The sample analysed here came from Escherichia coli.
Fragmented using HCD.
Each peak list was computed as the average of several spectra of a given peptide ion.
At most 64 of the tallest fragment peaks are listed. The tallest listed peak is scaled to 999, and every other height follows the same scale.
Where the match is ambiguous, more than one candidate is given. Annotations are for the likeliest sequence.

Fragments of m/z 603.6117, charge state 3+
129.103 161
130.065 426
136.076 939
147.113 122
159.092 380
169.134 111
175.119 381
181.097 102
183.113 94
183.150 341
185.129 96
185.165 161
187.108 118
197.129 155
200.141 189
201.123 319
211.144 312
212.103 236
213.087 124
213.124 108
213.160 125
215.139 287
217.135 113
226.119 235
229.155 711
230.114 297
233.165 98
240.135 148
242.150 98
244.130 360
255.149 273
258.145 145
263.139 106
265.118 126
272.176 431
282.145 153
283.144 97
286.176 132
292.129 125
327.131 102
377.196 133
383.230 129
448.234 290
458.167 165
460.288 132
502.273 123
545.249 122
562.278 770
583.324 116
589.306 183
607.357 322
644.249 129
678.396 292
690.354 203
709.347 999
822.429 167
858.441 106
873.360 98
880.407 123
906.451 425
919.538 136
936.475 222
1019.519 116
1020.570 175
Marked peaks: y_1 175.119, y_3 377.196, y_4 448.234, y_5 562.278, y_6 709.347, y_7 822.429, y_8 936.475, b_2 212.103, b_3 327.131, b_4 458.167, b_5 644.249, b_7 873.360, y_5-NH3 545.249, immonium W 159.092
Best hit: NPDMWTQNLFNAMAR
Chance of being right: 99%
Competing matches: none close
Modified residues: none; Elemental formula: C78H117N23O23S2; From protein: tRNA 5-methylaminomethyl-2-thiouridine biosynthesis bifunctional protein MnmC (mnmC, P77182); Protein's organism: Escherichia coli; Residues whose order the peaks leave open: N1-P2, T6-Q7, M13-A14